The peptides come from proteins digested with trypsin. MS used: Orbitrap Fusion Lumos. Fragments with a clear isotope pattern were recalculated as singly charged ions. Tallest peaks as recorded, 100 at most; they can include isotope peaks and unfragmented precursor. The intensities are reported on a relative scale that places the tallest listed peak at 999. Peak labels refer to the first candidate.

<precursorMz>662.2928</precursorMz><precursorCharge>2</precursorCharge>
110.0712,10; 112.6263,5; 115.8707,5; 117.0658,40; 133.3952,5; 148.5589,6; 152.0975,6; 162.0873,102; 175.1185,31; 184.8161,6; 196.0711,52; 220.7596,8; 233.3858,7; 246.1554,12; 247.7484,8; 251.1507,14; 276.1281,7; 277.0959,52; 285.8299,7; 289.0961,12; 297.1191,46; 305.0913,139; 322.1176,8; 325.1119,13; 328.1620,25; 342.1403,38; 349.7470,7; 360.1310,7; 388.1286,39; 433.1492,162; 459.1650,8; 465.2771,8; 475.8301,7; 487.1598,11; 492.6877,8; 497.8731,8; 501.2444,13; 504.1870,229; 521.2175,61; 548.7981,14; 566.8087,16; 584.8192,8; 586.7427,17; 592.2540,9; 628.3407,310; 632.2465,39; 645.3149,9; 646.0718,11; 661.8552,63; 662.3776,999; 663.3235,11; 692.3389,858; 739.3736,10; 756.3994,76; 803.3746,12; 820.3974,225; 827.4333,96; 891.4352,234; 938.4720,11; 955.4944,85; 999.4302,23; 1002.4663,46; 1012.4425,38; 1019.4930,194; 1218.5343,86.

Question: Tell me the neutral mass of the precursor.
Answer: M = (m/z − 1.00728) × 2 = 1322.571 Da.

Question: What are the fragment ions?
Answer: y1 +R 175.1185 | y2 +A 246.1554 | y6 692.3389 | y7 +Q 820.3974 | y8 +A 891.4352 | y9 +Q 1019.4930 | b2 +[Carbamidomethyl]-SC[Carbamidomethyl] 305.0913 | b3 +Q 433.1492 | b4 +A 504.1870 | b5 +Q 632.2465 | y6-CH4SO 628.3407 | y7-CH4SO 756.3994 | y7-NH3 803.3746 | y8-CH4SO 827.4333 | y9-CH4SO 955.4944 | y9-NH3 1002.4663 | y9-H2O++ 501.2444 | b4-NH3 487.1598 | a1 117.0658 | a2 277.0959 | int C[Carbamidomethyl]Q 289.0961 | int QAQ 328.1620 | int C[Carbamidomethyl]QA 360.1310

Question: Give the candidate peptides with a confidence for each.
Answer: [Carbamidomethyl]-SC[Carbamidomethyl]QAQPTTM[Oxidation]AR (confidence 85%)

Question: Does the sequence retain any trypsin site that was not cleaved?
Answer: No missed sites.

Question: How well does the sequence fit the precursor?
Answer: Calculated m/z 662.2926 implies an error of +0.2 ppm.

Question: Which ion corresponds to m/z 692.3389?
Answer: That's y6 at m/z 692.3389, in other words the last 6 residues (PTTMAR), charge 1+.